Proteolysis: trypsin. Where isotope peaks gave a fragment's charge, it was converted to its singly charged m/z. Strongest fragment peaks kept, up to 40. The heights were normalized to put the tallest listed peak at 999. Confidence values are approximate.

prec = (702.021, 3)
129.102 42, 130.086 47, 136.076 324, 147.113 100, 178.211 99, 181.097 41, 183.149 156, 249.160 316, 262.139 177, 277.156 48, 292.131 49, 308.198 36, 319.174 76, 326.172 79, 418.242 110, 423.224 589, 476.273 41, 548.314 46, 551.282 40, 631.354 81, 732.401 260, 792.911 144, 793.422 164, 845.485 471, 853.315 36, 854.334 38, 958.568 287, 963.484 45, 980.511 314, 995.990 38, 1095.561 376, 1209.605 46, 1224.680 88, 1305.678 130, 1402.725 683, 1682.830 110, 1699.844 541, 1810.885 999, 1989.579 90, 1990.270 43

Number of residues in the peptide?
18 residues long.

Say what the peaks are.
y3 (319.174) | y4 (418.242) | y6 (631.354) | y7 (732.401) | y8 (845.485) | y9 (958.568) | y10^2+ (548.314) | y11 (1224.680) | y14^2+ (792.911) | y15 (1699.844) | y17^2+ (995.990) | b2 (277.156) | y15-NH3 (1682.830) | y16-NH3 (1810.885) | a2 (249.160) | int YQ (292.131) | immonium Y (136.076)

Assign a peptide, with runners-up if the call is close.
IYQN[+0.9840]TMQEHIITNVVSGR - 90%; alternatively IYQ[+0.9840]NTMQEHIITNVVSGR - 5%

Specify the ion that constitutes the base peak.
mz=1810.885; ion=y16-NH3; description=the last 16 residues (QNTMQEHIITNVVSGR), charge 1+ after loss of ammonia

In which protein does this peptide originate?
glucose-6-phosphate 1-epimerase (LOC118272090, A0A9R0D8N2, Spodoptera frugiperda), residues 195 to 212 (shared; other genes: 2).

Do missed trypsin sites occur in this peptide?
No, none.